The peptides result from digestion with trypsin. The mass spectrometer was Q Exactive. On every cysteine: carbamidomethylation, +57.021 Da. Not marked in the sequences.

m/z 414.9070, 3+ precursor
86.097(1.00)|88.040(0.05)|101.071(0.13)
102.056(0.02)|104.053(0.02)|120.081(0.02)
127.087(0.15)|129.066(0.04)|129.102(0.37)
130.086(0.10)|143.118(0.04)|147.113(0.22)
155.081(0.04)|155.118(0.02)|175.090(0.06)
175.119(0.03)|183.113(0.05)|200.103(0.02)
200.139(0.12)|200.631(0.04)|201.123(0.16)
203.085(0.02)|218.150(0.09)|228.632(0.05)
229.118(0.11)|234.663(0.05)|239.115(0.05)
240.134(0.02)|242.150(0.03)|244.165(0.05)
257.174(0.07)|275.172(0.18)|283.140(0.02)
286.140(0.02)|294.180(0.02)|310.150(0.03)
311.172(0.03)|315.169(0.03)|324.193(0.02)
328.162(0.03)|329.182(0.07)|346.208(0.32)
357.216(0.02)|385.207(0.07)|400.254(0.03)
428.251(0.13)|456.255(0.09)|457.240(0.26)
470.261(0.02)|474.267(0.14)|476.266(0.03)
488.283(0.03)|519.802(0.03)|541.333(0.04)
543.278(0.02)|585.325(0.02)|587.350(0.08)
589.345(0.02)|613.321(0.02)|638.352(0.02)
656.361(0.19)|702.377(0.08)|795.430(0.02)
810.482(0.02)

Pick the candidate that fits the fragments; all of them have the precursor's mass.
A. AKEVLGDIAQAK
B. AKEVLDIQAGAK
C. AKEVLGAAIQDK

Selected: B, AKEVLDIQAGAK.

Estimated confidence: 0.99
Marked peaks: imm. L/I 86.10 | imm. D 88.04 | imm. Q 101.07 | imm. E 102.06 | internal AG 129.07 | y1-H2O 129.10 | y1-NH3 130.09 | y1 147.11 | b2-NH3 183.11 | internal QA 200.10 | b2 200.14 | y2-NH3 201.12 | y2 218.15 | internal EV 229.12 | internal IQ 242.15 | y3 275.17 | y6++ 294.18 | b3-H2O 311.17 | internal QAGA 328.16 | b3 329.18 | y4 346.21 | internal KEV 357.22 | a4 400.25 | b4 428.25 | y5-NH3 457.24 | internal LDIQ 470.26 | y5 474.27 | b9-NH3++ 476.27 | b5 541.33 | y6 587.35 | b6-H2O 638.35 | b6 656.36 | y7 702.38